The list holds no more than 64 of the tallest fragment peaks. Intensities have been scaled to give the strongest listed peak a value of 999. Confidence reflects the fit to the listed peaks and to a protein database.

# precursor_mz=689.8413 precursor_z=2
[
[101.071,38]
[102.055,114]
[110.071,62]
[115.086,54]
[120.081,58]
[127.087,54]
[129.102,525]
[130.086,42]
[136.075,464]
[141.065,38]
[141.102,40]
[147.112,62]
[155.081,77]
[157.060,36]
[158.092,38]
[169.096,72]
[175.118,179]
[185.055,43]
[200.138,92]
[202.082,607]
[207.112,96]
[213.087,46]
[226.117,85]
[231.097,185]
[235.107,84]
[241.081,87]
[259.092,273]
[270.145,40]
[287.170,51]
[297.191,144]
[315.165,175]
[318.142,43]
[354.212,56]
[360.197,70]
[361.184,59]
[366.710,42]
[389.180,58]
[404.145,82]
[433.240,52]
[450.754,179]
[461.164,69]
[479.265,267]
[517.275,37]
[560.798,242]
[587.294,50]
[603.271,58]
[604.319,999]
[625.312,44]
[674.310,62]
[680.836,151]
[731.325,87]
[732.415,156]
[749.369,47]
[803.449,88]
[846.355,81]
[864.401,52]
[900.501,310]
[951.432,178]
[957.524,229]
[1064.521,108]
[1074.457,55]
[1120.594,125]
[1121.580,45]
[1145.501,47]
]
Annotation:
m/z 102.055: a1
m/z 120.081: imm F
m/z 127.087: GP-CO internal
m/z 136.075: imm Y
m/z 141.102: PA-CO internal
m/z 155.081: GP internal
m/z 158.092: y1-NH3
m/z 169.096: PA internal
m/z 175.118: y1
m/z 200.138: AK internal
m/z 226.117: GPA internal
m/z 231.097: a2
m/z 241.081: b2-H2O
m/z 259.092: b2
m/z 297.191: PAK internal
m/z 318.142: YGP internal
m/z 354.212: GPAK internal
m/z 360.197: y4
m/z 366.710: y7++
m/z 389.180: YGPA internal
m/z 404.145: b3-H2O
m/z 450.754: y9++
m/z 461.164: b4-H2O
m/z 479.265: y10++
m/z 560.798: y11++
m/z 587.294: y6-NH3
m/z 604.319: y6
m/z 625.312: y12++
m/z 680.836: precursor-H2O++
m/z 732.415: y7
m/z 803.449: y8
m/z 900.501: y9
m/z 957.524: y10
m/z 1120.594: y11
Likeliest peptide: EEYGPAKPFGGAR
Probability: 99%
Formula: C62H91N17O19; Monoisotopic mass: 1377.6677 Da; Explained intensity: 64%; Bonds covered: 9 of 12; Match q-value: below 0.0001; Taxon: Phaeodactylum tricornutum; Order not shown by the fragments: P8-F9, G10-A12

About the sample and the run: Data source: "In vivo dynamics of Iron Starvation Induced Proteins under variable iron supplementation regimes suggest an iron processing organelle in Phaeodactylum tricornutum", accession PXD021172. The sample was sourced from Phaeodactylum tricornutum. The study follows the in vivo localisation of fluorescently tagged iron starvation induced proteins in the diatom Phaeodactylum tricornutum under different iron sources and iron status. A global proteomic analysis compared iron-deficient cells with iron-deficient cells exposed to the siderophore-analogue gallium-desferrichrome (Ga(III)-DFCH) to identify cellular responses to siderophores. The sample: material: cells. enzyme=trypsin. MS instrument: Q Exactive Plus.